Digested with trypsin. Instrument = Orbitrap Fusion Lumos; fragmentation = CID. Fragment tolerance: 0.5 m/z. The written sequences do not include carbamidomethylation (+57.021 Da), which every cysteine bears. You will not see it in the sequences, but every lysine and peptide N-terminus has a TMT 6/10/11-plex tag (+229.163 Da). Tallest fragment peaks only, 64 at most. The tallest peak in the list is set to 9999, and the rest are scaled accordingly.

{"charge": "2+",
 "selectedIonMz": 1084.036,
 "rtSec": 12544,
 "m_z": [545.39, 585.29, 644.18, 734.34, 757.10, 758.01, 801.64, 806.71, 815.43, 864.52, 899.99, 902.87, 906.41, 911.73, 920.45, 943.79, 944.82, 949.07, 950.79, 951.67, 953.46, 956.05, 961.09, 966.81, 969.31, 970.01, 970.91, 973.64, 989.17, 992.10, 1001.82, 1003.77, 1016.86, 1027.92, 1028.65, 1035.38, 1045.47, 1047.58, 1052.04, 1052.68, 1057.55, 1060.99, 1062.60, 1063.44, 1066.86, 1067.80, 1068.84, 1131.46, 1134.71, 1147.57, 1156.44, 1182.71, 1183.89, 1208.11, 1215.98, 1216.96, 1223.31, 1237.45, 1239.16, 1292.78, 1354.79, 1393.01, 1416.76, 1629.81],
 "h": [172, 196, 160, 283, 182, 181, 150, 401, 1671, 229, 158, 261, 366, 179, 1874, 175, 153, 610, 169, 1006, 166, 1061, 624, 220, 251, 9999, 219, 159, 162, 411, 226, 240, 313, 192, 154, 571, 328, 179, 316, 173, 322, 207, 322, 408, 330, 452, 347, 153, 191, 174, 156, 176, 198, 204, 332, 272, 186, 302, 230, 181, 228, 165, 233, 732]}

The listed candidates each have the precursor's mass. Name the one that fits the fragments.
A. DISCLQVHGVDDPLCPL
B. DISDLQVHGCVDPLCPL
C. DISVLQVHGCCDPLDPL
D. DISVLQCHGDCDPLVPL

Option D.

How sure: firm, 99%
Fragment matches: [(970.01, "b15^2"), (920.45, "b14^2"), (815.43, "b12^2"), (1629.81, "b12"), (1045.47, "b7"), (1354.79, "b10")]